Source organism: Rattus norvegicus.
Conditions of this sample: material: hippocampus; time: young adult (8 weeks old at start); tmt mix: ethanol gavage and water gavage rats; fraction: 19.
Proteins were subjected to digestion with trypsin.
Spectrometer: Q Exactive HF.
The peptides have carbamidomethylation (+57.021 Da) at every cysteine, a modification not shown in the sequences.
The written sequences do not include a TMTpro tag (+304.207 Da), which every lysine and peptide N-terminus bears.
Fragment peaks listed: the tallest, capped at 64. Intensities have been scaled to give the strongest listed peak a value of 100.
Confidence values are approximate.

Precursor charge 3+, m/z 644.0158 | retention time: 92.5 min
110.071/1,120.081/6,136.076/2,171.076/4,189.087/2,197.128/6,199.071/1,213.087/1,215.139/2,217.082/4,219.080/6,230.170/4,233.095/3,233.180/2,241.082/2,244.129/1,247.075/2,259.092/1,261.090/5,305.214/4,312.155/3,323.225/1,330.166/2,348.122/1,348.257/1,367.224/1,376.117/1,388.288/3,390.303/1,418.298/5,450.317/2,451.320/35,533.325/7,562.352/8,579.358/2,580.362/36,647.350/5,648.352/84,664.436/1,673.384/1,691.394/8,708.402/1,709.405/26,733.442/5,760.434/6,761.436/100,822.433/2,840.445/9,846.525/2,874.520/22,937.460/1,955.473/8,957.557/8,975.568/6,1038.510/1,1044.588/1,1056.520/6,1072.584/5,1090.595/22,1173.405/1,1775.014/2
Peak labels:
451.32	y1
580.36	y2
709.41	y3
840.45	y4
955.47	y5
1056.52	y6
418.30	b1
533.33	b2
648.35	b3
761.44	b4
874.52	b5
975.57	b6
1090.60	b7
562.35	y2-H2O
691.39	y3-H2O
822.43	y4-H2O
937.46	y5-H2O
1038.51	y6-H2O
957.56	b6-H2O
1072.58	b7-H2O
390.30	a1
733.44	a4
846.53	a5
189.09	int(TD-CO)
197.13	int(LT-H2O)
199.07	int(TD-H2O)
215.14	int(LT)
217.08	int(TD)
219.08	int(DM-CO)
233.10	int(ME-CO)
241.08	int(EE-H2O)
247.08	int(DM)
259.09	int(EE)
261.09	int(ME)
312.16	int(LTD-H2O)
330.17	int(LTD)
348.12	int(TDM)
376.12	int(DME)
305.21	intact tag
Interpretation: LDDILTDMEEK, 0.99
Modifications: only the fixed ones | Error: -0.3 ppm | Explained intensity: 90% | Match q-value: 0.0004 | Precursor neutral mass: 1929.026 Da